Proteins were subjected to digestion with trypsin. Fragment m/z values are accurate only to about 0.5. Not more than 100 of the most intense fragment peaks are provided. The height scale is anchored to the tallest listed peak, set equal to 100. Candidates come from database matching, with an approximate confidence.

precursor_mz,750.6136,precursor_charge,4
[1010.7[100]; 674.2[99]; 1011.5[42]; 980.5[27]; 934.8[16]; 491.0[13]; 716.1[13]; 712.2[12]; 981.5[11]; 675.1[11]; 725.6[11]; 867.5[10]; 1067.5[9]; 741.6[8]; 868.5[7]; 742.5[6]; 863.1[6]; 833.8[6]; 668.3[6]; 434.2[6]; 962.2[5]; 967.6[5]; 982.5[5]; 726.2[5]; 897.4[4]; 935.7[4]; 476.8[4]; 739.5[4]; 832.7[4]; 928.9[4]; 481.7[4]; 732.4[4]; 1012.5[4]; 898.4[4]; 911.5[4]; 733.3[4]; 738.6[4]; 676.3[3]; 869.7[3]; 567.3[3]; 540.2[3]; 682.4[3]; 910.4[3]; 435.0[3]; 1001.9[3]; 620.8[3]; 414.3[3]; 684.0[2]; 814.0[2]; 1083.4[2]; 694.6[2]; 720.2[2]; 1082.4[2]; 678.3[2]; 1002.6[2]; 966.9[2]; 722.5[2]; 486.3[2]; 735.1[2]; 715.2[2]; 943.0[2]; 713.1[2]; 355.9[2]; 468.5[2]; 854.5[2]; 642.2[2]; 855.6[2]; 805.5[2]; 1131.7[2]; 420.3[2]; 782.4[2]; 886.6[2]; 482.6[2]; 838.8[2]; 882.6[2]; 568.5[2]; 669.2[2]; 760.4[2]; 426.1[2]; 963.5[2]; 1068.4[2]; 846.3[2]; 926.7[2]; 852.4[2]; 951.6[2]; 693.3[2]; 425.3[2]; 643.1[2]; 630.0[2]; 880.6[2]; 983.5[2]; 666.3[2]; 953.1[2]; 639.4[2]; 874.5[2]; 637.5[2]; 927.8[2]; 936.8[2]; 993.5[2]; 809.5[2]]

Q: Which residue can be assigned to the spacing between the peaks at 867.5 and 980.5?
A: gap=113.0; residue=leucine or isoleucine (L/I); residue mass=113.1

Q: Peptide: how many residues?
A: A total of 25 residues.

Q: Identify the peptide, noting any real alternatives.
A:
* TPSKPQVEIPEEYNEKQEEEEPLEK (high)

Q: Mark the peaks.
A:
486.3 → y4
1002.6 → y8
897.4 → y14++
1010.7 → y16++
674.2 → y16+++
934.8 → y23+++
414.3 → b4
867.5 → b8
980.5 → b9
491.0 → b9++
868.5 → b8 isotope
981.5 → b9 isotope

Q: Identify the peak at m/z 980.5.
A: At m/z 980.5: b9, corresponding to the first 9 residues (TPSKPQVEI), charge 1+.

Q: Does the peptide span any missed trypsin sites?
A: Yes, 1: after K16.